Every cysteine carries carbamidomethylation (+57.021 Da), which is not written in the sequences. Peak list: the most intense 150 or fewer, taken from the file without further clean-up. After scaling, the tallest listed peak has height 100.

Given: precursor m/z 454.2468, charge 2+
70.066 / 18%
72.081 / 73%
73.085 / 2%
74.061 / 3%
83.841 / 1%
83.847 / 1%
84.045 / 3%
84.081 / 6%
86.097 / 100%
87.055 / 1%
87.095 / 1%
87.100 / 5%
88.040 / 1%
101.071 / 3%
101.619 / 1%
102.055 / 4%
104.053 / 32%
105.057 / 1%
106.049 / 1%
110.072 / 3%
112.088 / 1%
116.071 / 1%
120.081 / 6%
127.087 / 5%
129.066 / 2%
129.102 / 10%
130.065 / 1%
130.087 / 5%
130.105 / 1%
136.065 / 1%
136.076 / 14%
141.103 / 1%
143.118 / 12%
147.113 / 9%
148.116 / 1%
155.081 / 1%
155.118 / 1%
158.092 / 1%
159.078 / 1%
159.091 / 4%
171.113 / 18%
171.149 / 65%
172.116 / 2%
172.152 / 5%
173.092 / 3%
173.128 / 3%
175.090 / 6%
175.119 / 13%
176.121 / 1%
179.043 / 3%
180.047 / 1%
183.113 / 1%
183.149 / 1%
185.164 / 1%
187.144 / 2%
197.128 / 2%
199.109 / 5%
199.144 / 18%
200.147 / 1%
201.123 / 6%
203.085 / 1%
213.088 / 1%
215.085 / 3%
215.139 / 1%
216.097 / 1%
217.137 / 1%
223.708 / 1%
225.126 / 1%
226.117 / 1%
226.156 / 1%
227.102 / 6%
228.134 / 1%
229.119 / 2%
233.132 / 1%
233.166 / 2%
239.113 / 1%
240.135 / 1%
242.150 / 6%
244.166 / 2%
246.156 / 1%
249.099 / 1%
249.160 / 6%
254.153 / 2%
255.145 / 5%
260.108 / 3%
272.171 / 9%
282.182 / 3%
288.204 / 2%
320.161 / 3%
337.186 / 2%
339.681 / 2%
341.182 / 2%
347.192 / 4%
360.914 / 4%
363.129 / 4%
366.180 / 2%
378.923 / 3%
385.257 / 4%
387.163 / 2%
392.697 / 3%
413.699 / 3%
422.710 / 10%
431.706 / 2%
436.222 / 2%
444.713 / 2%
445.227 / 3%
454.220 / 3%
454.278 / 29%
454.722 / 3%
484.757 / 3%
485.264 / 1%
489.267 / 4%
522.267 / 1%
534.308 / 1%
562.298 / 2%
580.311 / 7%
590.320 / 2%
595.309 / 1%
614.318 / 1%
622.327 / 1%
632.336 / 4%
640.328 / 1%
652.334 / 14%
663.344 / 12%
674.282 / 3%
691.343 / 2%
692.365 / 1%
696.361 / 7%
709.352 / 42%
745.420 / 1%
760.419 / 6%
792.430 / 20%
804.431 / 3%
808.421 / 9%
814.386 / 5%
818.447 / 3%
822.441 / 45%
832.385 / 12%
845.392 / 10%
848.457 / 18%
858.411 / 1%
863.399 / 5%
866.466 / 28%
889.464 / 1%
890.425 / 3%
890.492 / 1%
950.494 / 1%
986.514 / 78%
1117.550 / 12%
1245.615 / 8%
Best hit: VVET(fo)YIR
Match confidence: 75%
What each peak is: 86.097 = immonium L/I, 72.081 = immonium V, 171.149 = a2, 709.352 = y5, 199.144 = b2, 136.076 = immonium Y, 175.119 = y1, 808.421 = y6, 580.311 = y4, 172.152 = a2 13C, 87.100 = immonium L/I 13C, 102.055 = immonium E, 84.045 = immonium E-H2O, 562.298 = y4-H2O, 691.343 = y5-H2O, 288.204 = y2, 73.085 = immonium V 13C, 200.147 = b2 13C, 158.092 = y1-NH3, 176.121 = y1 13C, 112.088 = immonium R-NH3

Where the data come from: Taxonomy: Arabidopsis thaliana. Recorded for this sample: strain: Col-0; material: root; treatment: biotin 150 µM, 1 h; extract: streptavidin pull-down of biotinylated proteins. The proteins were cleaved with trypsin. Instrument of acquisition: Q Exactive HF. Multiply charged fragments may be listed at their singly charged m/z, since the data were charge-deconvoluted.